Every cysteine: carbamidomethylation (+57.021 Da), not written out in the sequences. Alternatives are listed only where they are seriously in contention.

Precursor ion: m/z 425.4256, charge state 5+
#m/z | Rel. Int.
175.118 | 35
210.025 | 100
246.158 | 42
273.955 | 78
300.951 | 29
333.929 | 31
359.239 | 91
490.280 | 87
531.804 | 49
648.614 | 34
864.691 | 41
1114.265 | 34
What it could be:
* GKLDKAHALQEQQDAMIAR (confidence 90%)
Modified residues: none; Calculated mass: 2122.0953 Da; Precursor error: -1.7 ppm; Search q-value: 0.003; Order not shown by the fragments: G1-Q10, E11-A15
Peak labels:
y1: 175.12
y2: 246.16
y3: 359.24
y4: 490.28
b10++: 531.80

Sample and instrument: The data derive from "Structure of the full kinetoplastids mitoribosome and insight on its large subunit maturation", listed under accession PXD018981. The study covers Leishmania tarentolae and Trypanosoma cruzi cruzi. Proteins were proteolysed with trypsin. Source instrument: Q Exactive.